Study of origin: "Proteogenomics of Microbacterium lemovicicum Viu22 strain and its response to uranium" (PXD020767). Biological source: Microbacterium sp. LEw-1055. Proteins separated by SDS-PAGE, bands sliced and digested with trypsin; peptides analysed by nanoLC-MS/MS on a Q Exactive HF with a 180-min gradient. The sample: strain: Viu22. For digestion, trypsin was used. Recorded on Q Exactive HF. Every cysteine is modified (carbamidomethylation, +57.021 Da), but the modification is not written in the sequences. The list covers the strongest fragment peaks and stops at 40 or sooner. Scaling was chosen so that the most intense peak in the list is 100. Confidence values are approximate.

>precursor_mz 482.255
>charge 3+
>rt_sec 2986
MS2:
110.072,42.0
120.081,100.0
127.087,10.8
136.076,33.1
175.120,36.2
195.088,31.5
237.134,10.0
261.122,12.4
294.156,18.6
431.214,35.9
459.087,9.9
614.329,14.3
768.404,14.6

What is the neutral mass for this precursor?
1443.743 Da, found by subtracting 1.00728 from the m/z and multiplying the difference by 3.

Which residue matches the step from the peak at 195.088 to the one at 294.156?
A gap of 99.068 fits valine (V), residue mass 99.068.

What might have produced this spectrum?
1. GHVHVFGPYLYR (confidence 99%)

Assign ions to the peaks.
175.120,y1 +R
614.329,y4 +YLY
768.404,y6 +GP
195.088,b2 +GH
294.156,b3 +V
431.214,b4 +H
237.134,HV internal
261.122,PY internal
110.072,imm(H)
120.081,imm(F)
136.076,imm(Y)

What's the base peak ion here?
Ion imm(F) is the peak at m/z 120.081: the immonium ion of phenylalanine.

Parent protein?
Aspartate aminotransferase family protein (DC432_14450, A0A2T7W190, Microbacterium testaceum), residues 169 to 180.